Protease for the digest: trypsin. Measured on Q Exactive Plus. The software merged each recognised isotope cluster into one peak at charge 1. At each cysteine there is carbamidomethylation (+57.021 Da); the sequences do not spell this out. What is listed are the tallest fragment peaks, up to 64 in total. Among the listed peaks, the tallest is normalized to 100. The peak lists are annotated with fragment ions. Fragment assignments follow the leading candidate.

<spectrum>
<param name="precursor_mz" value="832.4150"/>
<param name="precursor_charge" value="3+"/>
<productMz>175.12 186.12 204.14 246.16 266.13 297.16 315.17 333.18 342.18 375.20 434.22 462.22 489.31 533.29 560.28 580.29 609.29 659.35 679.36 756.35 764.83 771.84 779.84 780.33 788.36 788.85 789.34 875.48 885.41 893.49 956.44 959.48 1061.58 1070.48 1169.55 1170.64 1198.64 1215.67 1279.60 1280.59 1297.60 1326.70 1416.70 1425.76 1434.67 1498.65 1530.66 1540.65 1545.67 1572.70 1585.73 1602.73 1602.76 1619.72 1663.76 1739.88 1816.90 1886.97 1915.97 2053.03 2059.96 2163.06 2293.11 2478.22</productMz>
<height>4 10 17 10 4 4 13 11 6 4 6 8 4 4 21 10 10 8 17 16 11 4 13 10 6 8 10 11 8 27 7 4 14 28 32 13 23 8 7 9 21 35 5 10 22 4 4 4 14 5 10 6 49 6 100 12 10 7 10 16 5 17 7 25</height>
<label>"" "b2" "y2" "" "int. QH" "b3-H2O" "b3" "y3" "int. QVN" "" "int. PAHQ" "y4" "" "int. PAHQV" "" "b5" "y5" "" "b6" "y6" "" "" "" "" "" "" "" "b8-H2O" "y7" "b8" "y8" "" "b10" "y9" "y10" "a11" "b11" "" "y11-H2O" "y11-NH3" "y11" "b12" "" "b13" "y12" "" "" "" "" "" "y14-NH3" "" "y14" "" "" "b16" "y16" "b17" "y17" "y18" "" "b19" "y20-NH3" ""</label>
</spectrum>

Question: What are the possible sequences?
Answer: GKEQHVTIPAHQVNAEFFEEGK
Assignment confidence: very strong, 99%

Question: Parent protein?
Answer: Glutamine synthetase (TUM16652_00140, A0ABD0BJC3), residues 27 to 48 (not unique: other genes encoding it, 1).

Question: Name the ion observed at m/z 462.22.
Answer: At m/z 462.22: y4, corresponding to the last 4 residues (EEGK), charge 1+.

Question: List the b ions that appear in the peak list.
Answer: b2, b3, b5, b6, b8, b10, b11, b12, b13, b16, b17 and b19.

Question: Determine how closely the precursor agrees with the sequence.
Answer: The mass error is -0.4 ppm, as the calculated m/z is 832.4153.